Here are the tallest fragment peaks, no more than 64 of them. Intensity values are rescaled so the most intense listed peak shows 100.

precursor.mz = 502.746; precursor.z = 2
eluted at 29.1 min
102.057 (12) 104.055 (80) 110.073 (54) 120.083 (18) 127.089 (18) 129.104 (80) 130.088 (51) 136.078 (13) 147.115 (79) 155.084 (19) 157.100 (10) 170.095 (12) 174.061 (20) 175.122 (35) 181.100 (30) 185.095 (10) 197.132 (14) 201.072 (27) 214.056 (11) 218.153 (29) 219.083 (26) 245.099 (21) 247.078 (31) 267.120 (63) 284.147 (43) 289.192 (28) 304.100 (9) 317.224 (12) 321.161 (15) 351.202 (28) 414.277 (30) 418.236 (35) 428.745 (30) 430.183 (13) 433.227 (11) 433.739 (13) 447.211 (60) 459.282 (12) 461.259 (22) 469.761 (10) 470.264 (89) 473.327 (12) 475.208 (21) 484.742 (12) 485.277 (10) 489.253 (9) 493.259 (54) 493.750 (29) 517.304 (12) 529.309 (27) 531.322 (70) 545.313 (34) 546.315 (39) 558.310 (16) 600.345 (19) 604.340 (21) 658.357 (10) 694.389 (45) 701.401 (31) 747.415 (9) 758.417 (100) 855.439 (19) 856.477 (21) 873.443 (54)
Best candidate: MDGPSAEVAK [99%]
Modified residues: none
Calculated monoisotopic mass: 1003.4644 Da
Intensity explained: 36%
Order not fixed by the main ion series: A6-E7
Assigned peaks:
ion	m/z
y8	758.417
immonium M	104.055
y1-H2O	129.104
y1	147.115
y9	873.443
y1-NH3	130.088
y7	701.401
b2	247.078
y2	218.153
y7++	351.202
a2	219.083
y6	604.340
y9-H2O	855.439
immonium E	102.057
y3	317.224
y5	517.304
b3	304.100

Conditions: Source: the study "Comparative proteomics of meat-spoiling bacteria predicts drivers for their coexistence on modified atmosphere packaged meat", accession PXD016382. Experimental condition: material: bacterial cells; medium: meat simulation medium; time: exponential growth phase. Enzyme: trypsin. Fragmentation was carried out by HCD, with Q Exactive HF-X as the instrument.